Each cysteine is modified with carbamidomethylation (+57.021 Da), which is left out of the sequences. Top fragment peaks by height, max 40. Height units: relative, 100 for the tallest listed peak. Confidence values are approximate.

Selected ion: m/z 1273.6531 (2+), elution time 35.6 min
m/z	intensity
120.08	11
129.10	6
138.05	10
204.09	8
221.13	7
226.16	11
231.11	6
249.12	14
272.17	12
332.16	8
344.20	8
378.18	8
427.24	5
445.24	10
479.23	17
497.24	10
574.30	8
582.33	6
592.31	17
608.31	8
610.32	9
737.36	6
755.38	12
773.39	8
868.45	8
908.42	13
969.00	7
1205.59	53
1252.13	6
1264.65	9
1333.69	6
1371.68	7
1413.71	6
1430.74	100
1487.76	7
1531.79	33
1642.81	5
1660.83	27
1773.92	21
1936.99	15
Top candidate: FTFTLYLETPKPSISSSNFNPR, very strong
Modifications: none; Calculated mass: 2545.2853 Da; Precursor error: +2.5 ppm; Explained intensity: 82%; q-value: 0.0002; Protein: Pregnancy-specific beta-1-glycoprotein 7 (PSG7, Q13046); Residues: 138-159; Organism: Homo sapiens; Order not fixed by the main ion series: F1-T2, F3-T4, P12-I14, S15-N20, P21-R22
Explained peaks: 272.17: y(2), 908.42: y(8), 1205.59: y(11), 1333.69: y(12), 1430.74: y(13), 1531.79: y(14), 1660.83: y(15), 1773.92: y(16), 1936.99: y(17), 969.00: y(17)^2, 249.12: b(2), 497.24: b(4), 610.32: b(5), 773.39: b(6), 1413.71: y(13)-17, 1642.81: y(15)-18, 231.11: b(2)-18, 378.18: b(3)-18, 479.23: b(4)-18, 592.31: b(5)-18, 755.38: b(6)-18, 868.45: b(7)-18, 221.13: a(2), 582.33: a(5), 1264.65: p-18^2, 226.16: internal PK, 120.08: immonium F

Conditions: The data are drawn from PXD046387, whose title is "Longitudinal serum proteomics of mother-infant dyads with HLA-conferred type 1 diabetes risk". The sample is from Homo sapiens. Recorded for this sample: material: serum; clinical group: HLA-conferred type 1 diabetes risk; time: time of delivery. Peptides were produced with trypsin as the protease. Fragmentation was carried out by HCD, with Q Exactive HF as the instrument.